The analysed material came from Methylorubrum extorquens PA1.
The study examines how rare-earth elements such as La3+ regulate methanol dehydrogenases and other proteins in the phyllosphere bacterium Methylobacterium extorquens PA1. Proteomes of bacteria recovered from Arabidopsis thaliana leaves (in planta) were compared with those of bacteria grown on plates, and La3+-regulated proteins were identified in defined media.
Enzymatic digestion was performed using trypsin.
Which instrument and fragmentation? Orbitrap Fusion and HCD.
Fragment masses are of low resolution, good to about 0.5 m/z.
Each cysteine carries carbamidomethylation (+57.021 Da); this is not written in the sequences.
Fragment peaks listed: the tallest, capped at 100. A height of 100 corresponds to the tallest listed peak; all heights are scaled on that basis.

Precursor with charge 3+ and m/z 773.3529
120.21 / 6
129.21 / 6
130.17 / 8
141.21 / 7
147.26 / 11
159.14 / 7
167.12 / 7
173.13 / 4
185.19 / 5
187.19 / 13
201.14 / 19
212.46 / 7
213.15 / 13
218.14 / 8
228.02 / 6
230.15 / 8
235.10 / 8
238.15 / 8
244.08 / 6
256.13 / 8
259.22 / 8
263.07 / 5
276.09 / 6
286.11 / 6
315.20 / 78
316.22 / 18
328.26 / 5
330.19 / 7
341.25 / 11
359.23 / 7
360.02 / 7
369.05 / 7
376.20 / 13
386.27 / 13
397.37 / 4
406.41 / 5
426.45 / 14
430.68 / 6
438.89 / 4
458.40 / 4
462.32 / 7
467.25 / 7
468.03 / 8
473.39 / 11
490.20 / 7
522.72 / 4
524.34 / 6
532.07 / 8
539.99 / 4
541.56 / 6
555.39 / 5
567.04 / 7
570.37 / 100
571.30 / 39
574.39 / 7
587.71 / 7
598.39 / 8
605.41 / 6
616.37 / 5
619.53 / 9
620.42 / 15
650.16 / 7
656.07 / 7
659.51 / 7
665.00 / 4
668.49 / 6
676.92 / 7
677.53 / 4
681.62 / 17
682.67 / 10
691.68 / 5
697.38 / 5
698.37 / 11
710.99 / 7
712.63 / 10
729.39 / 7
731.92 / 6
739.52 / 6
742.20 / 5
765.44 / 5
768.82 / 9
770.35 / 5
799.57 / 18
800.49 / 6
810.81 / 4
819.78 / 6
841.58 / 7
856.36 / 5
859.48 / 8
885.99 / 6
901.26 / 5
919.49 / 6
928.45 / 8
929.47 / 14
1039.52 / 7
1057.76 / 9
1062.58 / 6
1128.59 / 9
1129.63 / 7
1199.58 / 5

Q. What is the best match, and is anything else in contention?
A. FDLNEGAEGEQAEETQPSAPAK
Probability correct: 99%

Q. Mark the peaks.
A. 130.17 = y1-17; 147.26 = y1; 201.14 = y2-17; 218.14 = y2; 235.10 = a2; 263.07 = b2; 315.20 = y3; 376.20 = b3; 386.27 = y4; 473.39 = y5; 490.20 = b4; 570.37 = y6; 571.30 = y6 iso1; 698.37 = y7; 729.39 = b7-18; 799.57 = y8; 800.49 = y8 iso1; 928.45 = y9; 1039.52 = y10-18; 1057.76 = y10; 1062.58 = b10; 1128.59 = y11; 1129.63 = y11 iso1